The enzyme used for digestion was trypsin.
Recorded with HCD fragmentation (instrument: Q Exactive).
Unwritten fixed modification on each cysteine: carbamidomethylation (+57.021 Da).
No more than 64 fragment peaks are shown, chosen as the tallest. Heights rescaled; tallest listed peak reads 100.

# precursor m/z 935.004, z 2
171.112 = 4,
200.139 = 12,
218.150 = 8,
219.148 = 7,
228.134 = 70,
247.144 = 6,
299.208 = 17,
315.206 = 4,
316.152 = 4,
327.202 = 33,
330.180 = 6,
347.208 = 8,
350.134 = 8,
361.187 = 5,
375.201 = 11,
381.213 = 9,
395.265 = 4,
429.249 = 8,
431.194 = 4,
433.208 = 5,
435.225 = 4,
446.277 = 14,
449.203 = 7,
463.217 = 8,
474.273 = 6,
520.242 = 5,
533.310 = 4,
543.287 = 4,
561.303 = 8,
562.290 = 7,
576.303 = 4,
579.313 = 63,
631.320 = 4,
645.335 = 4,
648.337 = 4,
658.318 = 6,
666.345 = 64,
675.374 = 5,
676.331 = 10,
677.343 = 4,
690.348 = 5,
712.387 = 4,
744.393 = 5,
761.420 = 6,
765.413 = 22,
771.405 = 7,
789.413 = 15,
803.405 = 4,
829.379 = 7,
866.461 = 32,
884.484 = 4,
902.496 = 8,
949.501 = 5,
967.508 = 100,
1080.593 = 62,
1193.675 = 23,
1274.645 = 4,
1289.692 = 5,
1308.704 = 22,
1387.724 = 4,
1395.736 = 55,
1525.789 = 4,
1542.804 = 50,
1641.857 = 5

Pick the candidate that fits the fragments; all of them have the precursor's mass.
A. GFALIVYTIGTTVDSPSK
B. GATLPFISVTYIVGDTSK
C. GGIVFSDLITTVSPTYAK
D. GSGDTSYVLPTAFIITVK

C. Matched fragment ions of the b and y series: 0 for A, 0 for B, 19 for C and 0 for D.

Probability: 99%
Labelled peaks:
- internal-GI, 171.11
- a3, 200.14
- y2, 218.15
- internal-VF-CO, 219.15
- b3, 228.13
- internal-VF, 247.14
- a4, 299.21
- internal-SDL, 316.15
- b4, 327.20
- internal-FSD, 350.13
- y3, 381.21
- internal-PTYA, 433.21
- a5, 446.28
- internal-VFSD, 449.20
- internal-FSDL, 463.22
- b5, 474.27
- a6, 533.31
- b6-H2O, 543.29
- b6, 561.30
- y5-NH3, 562.29
- y5, 579.31
- y6-H2O, 648.34
- b7-H2O, 658.32
- y6, 666.35
- b7, 676.33
- a8, 761.42
- y7, 765.41
- b8-H2O, 771.41
- b8, 789.41
- y8, 866.46
- b9-H2O, 884.48
- b9, 902.50
- y9-H2O, 949.50
- y9, 967.51
- y10, 1080.59
- y11, 1193.68
- y12, 1308.70
- y13, 1395.74
- y14-NH3, 1525.79
- y14, 1542.80